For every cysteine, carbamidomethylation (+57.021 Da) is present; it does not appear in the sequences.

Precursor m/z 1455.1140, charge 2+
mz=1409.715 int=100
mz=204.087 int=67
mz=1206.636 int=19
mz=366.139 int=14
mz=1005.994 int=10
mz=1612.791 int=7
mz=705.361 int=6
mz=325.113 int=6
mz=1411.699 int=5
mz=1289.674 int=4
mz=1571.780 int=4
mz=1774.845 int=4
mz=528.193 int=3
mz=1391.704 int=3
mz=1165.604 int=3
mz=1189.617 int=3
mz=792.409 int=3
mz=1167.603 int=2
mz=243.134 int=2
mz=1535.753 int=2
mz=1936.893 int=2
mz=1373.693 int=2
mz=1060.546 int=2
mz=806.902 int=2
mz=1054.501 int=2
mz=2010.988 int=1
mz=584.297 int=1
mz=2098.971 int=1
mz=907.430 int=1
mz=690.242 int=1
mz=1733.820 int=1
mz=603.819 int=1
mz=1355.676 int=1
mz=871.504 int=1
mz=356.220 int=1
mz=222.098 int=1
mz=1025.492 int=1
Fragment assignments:
243.134	b2 +LE
356.220	b3 +L
1060.546	b9
204.087	HexNAc
366.139	HexHexNAc
528.193	Hex2HexNAc
603.819	Y0^2
705.361	Y1^2
806.902	Y2^2
1206.636	Y0
1409.715	Y1
1612.791	Y2
1774.845	Y3
1936.893	Y4
2098.971	Y5
First choice: LELFDN(+1702.58)QSIK 0.90
Mods: an N-glycan of composition HexNAc2Hex8 on N6
Precursor mass error: +1.0 ppm
Intensity explained: 80%
Backbone bonds with an ion: 3 of 9
Protein match: Vitellogenin (NEMVEDRAFT_v1g205229, A7S177)
Protein's organism: Nematostella vectensis
Observed mass: 2908.213 Da
Order not shown by the fragments: L1-E2, F4-I9

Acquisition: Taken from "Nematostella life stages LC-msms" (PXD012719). The sample comes from Nematostella vectensis. Digestion of the proteins employed trypsin. Instrument: Q Exactive (fragmentation by HCD).